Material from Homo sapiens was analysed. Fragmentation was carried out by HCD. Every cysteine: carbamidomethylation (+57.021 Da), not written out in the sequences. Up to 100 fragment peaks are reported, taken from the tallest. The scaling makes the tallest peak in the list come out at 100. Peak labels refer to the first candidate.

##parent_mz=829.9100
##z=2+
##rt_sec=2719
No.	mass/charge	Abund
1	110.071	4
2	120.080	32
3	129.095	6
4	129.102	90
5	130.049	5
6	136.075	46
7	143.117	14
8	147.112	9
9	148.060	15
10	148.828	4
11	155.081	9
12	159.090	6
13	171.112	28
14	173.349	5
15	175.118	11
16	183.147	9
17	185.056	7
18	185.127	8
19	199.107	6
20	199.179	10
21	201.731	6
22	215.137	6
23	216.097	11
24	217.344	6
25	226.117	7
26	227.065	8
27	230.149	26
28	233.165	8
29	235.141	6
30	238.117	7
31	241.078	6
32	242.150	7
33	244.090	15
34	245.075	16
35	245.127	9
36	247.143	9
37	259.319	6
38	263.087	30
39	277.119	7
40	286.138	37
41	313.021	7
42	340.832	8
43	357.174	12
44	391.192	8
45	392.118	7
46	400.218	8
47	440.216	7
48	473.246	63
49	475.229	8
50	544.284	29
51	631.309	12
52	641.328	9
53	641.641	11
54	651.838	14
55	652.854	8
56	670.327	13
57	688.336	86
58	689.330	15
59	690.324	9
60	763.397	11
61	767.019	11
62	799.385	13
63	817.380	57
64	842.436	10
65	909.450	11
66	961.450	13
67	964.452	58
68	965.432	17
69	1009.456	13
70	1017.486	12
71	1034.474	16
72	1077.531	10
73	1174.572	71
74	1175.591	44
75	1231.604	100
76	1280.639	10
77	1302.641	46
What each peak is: 1231.604 is y12, 688.336 is y7, 1174.572 is y11, 473.246 is y4, 964.452 is y9, 817.380 is y8, 1302.641 is y13, 286.138 is b3, 120.080 is F immonium, 544.284 is y5, 171.112 is b2, 143.117 is a2, 651.838 is y13++, 799.385 is y8-H2O, 670.327 is y7-H2O, 357.174 is b4, 631.309 is y6, 216.097 is internal GSA, 175.118 is y1, 842.436 is b9, 1077.531 is y10, 155.081 is internal GP, 277.119 is internal FE, 226.117 is internal AGP
First choice: GLDAAGPLFEGSAPSNR
Est. probability: 0.99
Chemical formula: C71H111N21O25 | Intensity explained: 53% | Bond coverage: 13 of 16 | Protein match: Hepatic triacylglycerol lipase (LIPC, P11150) | Observed mass: 1657.805 Da | Order taken from the database: G1-L2, P14-N16